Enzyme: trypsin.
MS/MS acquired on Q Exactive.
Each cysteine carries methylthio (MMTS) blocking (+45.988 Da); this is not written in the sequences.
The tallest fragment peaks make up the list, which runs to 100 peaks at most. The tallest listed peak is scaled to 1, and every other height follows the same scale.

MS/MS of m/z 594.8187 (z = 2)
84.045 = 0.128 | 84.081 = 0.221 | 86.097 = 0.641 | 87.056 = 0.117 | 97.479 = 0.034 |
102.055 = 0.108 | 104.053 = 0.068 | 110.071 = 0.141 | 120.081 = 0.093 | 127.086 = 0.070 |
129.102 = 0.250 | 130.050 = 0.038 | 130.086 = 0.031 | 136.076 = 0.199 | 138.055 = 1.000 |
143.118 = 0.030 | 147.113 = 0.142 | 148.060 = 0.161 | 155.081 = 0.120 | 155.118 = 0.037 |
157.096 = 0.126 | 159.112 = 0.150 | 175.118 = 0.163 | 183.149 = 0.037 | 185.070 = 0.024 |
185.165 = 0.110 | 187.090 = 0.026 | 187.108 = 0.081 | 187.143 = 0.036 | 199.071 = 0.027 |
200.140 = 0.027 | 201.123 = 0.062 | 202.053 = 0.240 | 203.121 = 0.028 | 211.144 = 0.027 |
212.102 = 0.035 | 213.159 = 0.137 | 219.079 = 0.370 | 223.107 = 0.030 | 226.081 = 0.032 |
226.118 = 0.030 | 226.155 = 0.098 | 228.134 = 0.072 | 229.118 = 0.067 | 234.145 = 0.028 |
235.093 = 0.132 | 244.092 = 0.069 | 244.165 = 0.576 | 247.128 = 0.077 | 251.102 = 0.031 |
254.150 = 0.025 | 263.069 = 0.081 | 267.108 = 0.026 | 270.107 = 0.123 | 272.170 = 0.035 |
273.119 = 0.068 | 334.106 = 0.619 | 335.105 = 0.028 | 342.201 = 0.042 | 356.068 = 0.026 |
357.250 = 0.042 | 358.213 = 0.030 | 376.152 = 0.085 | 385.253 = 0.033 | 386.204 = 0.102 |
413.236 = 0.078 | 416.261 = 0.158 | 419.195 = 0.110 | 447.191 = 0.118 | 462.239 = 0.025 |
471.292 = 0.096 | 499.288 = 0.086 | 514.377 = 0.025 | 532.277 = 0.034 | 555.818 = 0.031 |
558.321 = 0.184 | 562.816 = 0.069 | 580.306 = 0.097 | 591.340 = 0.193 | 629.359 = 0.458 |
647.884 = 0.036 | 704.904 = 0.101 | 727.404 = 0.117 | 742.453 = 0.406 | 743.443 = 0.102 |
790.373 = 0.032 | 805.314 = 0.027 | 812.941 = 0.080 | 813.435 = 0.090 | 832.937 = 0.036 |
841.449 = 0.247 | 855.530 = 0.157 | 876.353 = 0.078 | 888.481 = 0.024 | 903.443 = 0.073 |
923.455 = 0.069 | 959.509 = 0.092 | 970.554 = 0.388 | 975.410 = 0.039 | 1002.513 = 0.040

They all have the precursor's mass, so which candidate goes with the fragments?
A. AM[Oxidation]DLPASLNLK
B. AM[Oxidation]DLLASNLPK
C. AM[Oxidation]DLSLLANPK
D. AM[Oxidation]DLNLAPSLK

B, sequence AM[Oxidation]DLLASNLPK. Per candidate, the matched b and y ions number 7 for A, 11 for B, 9 for C and 7 for D.

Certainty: 0.99
Peak assignments:
imm. K-NH3	84.081
imm. L/I	86.097
imm. N	87.056
imm. M	104.053
y1-H2O	129.102
y1-NH3	130.086
y1	147.113
b2-CH4SO	155.081
b2	219.079
y2-H2O	226.155
y2	244.165
b3-CH4SO	270.107
internal ASN	273.119
b3	334.106
internal DLL	342.201
y3	357.250
internal M[Oxidation]DL	376.152
internal LASN	386.204
internal DLLA	413.236
a4	419.195
b4	447.191
y4	471.292
y5	558.321
parent-CH4SO 2+	562.816
y6	629.359
y8	855.530
y9	970.554